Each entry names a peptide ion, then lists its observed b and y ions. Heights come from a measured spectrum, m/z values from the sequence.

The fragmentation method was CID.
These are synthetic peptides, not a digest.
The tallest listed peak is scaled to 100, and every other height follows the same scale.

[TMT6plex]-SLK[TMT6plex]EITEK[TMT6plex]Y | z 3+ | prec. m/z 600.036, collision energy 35
    317.2022 7 b1+
    394.2757 11 b3++
    430.2863 5 b2+
    458.7970 100 b4++
    515.3391 64 b5++
    539.3391 64 y2+
    565.8629 20 b6++
    630.3842 39 b7++
    668.3817 14 y3+
    684.9106 18 y7++
    741.4526 14 y8++
    769.4293 50 y4+
    882.5134 23 y5+
    916.5868 2 b4+
    1011.5560 9 y6+

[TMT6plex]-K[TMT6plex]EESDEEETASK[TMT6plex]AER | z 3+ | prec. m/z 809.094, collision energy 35
    358.7390 4 b2++
    366.7319 2 y4++
    375.1987 3 y3+
    410.2479 3 y5++
    423.2603 4 b3++
    445.7665 3 y6++
    496.2903 28 y7++
    524.2898 32 b5++
    560.8116 25 y8++
    587.4281 8 b1+
    588.8110 9 b6++
    625.3329 28 y9++
    653.3323 9 b7++
    689.8542 98 y10++
    716.4707 10 b2+
    717.8536 19 b8++
    732.4565 7 y4+
    747.3677 7 y11++
    768.3775 13 b9++
    790.8837 65 y12++
    803.8961 1 b10++
    819.4886 7 y5+
    845.5133 16 b3+
    847.4120 2 b11++
    855.4050 7 y13++
    890.5257 9 y6+
    919.9263 7 y14++
    932.5453 2 b4+
    991.5734 7 y7+
    1026.0410 6 b12++
    1047.5723 57 b5+
    1061.5596 6 b13++
    1120.6160 5 y8+
    1126.0808 100 b14++
    1176.6149 12 b6+
    1249.6586 3 y9+
    1305.6575 10 b7+
    1378.7012 8 y10+
    1434.7001 11 b8+
    1580.7601 2 y12+
    1606.7848 1 b10+

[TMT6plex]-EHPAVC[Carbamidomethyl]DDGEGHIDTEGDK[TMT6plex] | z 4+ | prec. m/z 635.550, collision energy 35
    246.1550 2 y2++
    248.6395 3 b2++
    297.1659 8 b3++
    332.6844 41 b4++
    339.1870 1 y4++
    359.2128 10 b1+
    376.2757 20 y1+
    382.2186 24 b5++
    389.7108 6 y5++
    400.8734 3 y9+++
    447.2243 1 y6++
    462.2340 13 b6++
    491.3027 11 y2+
    496.2717 100 b2+
    501.2371 1 y12+++
    503.7664 4 y7++
    511.8912 42 b12+++
    519.7474 15 b7++
    539.5794 3 y13+++
    548.3242 45 y3+
    549.5859 20 b13+++
    572.2958 4 y8++
    577.2609 19 b8++
    587.9282 32 b14+++
    593.3245 10 b3+
    600.8065 18 y9++
    605.7717 7 b9++
    621.6107 15 b15+++
    649.6248 3 y16+++
    664.3616 29 b4+
    665.3278 15 y10++
    670.2929 16 b10++
    677.3668 18 y4+
    681.9758 99 y17+++
    683.6321 12 b17+++
    693.8386 11 y11++
    698.8036 12 b11++
    721.9744 15 b18+++
    751.3521 19 y12++
    763.4300 9 b5+
    767.3331 17 b12++
    778.4144 25 y5+
    808.8655 26 y13++
    823.8752 5 b13++
    881.3886 6 b14++
    888.8809 46 y14++
    893.4413 32 y6+
    923.4606 5 b6+
    931.9125 1 b15++
    938.4150 48 y15++
    973.9336 4 y16++
    996.4338 1 b16++
    1006.5255 8 y7+
    1022.4600 3 y17++
    1038.4875 7 b7+
    1200.6058 1 y9+

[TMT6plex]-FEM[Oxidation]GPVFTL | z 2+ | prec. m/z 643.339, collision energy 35
    233.1496 21 y2+
    380.2180 32 y3+
    479.2864 3 y4+
    506.2812 10 b2+
    576.3392 6 y5+
    653.3166 6 b3+
    710.3381 5 b4+
    780.3961 6 y7+
    906.4592 100 b6+
    1053.5277 66 b7+

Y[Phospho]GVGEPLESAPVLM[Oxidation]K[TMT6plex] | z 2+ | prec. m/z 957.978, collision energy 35
    376.2757 44 y1+
    400.1268 1 b3+
    523.3112 2 y2+
    560.3177 11 y8++
    586.1909 5 b5+
    636.3952 3 y3+
    665.3861 9 y10++
    683.2437 2 b6+
    729.9074 9 y11++
    735.4636 2 y4+
    758.4182 5 y12++
    796.3277 4 b7+
    807.9523 2 y13++
    832.5164 24 y5+
    836.4631 2 y14++
    903.5535 7 y6+
    925.3703 100 b8+
    990.5855 10 y7+
    1012.4023 2 b9+
    1083.4395 8 b10+
    1119.6282 5 y8+
    1279.5607 2 b12+
    1329.7649 17 y10+
    1392.6447 1 b13+
    1539.6801 2 b14+

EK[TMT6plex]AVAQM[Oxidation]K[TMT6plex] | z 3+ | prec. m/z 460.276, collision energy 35
    262.1592 14 y2++
    279.6761 2 b3++
    326.1885 45 y3++
    329.2103 10 b4++
    361.7071 100 y4++
    364.7289 24 b5++
    376.2757 56 y1+
    411.2413 21 y5++
    428.7581 35 b6++
    446.7598 12 y6++
    487.3078 6 b2+
    502.2758 30 b7++
    523.3112 61 y2+
    558.3448 23 b3+
    651.3697 38 y3+
    657.4133 49 b4+
    722.4068 27 y4+
    728.4504 25 b5+
    856.5090 1 b6+

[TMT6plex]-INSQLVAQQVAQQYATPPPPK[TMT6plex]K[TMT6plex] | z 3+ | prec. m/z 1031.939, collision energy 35
    343.2543 3 b1+
    376.2757 13 y1+
    415.7968 4 y3++
    457.2972 3 b2+
    464.3232 15 y4++
    512.8496 3 y5++
    544.3292 2 b3+
    561.3760 77 y6++
    611.8998 7 y7++
    647.4184 5 y8++
    672.3878 7 b4+
    728.9500 7 y9++
    733.5336 3 y2+
    785.4719 13 b5+
    792.9793 5 y10++
    830.5864 15 y3+
    857.0086 5 y11++
    884.5403 31 b6+
    892.5272 10 y12++
    927.6392 29 y4+
    942.0614 5 y13++
    955.5774 15 b7+
    1006.0907 8 y14++
    1024.6919 8 y5+
    1083.6360 14 b8+
    1105.6385 1 y16++
    1121.7446 100 y6+
    1155.1727 3 y17++
    1211.6946 15 b9+
    1222.7924 8 y7+
    1275.7440 1 y19++
    1293.8295 11 y8+
    1310.7629 25 b10+
    1319.2600 2 y20++
    1359.7708 5 b21++
    1376.2815 3 y21++
    1381.8000 16 b11+
    1456.8928 6 y9+
    1509.8586 10 b12+
    1584.9514 1 y10+
    1637.9172 3 b13+
    1800.9806 3 b14+
    1872.0177 4 b15+
    1973.0653 14 b16+

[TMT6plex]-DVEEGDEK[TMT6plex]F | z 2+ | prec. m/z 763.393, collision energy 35
    345.1971 26 b1+
    412.7212 2 y5++
    444.2656 11 b2+
    477.2425 3 y6++
    523.3442 27 y2+
    541.7638 2 y7++
    573.3082 32 b3+
    591.2980 2 y8++
    652.3867 100 y3+
    680.8535 45 b8++
    702.3508 38 b4+
    767.4137 2 y4+
    824.4351 35 y5+
    874.3992 86 b6+
    953.4777 31 y6+
    1003.4418 24 b7+
    1082.5204 15 y7+
    1181.5887 25 y8+

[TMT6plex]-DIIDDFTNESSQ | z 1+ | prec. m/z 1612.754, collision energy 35
    458.2812 4 b2+
    571.3653 14 b3+
    686.3922 68 b4+
    801.4192 100 b5+
    948.4876 34 b6+
    1049.5353 24 b7+
    1163.5781 33 b8+
    1268.5641 2 y11+
    1292.6207 95 b9+
    1379.6528 41 b10+
    1466.6848 30 b11+

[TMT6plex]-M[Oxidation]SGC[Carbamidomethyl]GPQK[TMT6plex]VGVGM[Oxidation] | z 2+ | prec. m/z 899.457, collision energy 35
    377.2056 1 b1+
    660.8439 6 b8++
    681.2897 2 b4+
    710.3781 15 b9++
    711.3575 4 y12++
    738.3112 1 b5+
    738.8888 4 b10++
    788.4230 19 b11++
    816.9337 11 b12++
    835.3640 100 b6+
    963.5494 1 y7+
    1060.6022 2 y8+
    1117.6237 2 y9+
    1320.6804 2 b8+
    1334.6758 1 y11+
    1419.7489 1 b9+
    1421.7079 2 y12+

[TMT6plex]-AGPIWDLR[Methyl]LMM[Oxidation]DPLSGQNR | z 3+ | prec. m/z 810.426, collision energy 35
    301.2073 2 b1+
    358.2288 2 b2+
    474.2419 1 y4+
    561.2739 1 y5+
    568.3656 4 b4+
    576.8400 2 b8++
    674.3580 1 y6+
    698.9023 1 b10++
    724.3608 1 y12++
    754.4449 7 b5+
    771.4108 74 y7+
    772.4200 53 b11++
    780.9029 100 y13++
    829.9334 54 b12++
    869.4719 89 b6+
    886.4377 2 y8+
    978.5179 2 b15++
    982.5559 2 b7+
    1033.4731 2 y9+
    1036.5244 2 y17++
    1065.0352 3 y18++
    1128.0793 3 b18++

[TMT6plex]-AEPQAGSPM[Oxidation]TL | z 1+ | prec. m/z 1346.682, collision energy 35
    430.2499 17 b2+
    477.2378 6 y4+
    527.3027 2 b3+
    621.2913 1 y6+
    655.3613 20 b4+
    692.3284 2 y7+
    726.3984 28 b5+
    783.4199 22 b6+
    870.4518 100 b7+
    917.4397 48 y9+
    967.5046 2 b8+
    1046.4823 4 y10+
    1114.5400 8 b9+
    1215.5876 15 b10+

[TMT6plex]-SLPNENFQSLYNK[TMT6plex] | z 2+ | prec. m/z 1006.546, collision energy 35
    317.2022 27 b1+
    376.2757 13 y1+
    430.2863 51 b2+
    490.3187 25 y2+
    491.2820 4 y6++
    641.3820 10 b4+
    653.3820 43 y3+
    743.3804 3 y10++
    766.4661 22 y4+
    770.4246 32 b5+
    791.9068 9 y11++
    848.4488 12 y12++
    853.4981 49 y5+
    884.4675 24 b6+
    981.5566 24 y6+
    1031.5359 14 b7+
    1128.6251 24 y7+
    1159.5945 22 b8+
    1242.6680 37 y8+
    1246.6266 12 b9+
    1359.7106 15 b10+
    1371.7106 9 y9+
    1485.7535 6 y10+
    1522.7739 16 b11+
    1582.8063 100 y11+
    1636.8169 14 b12+
    1695.8904 7 y12+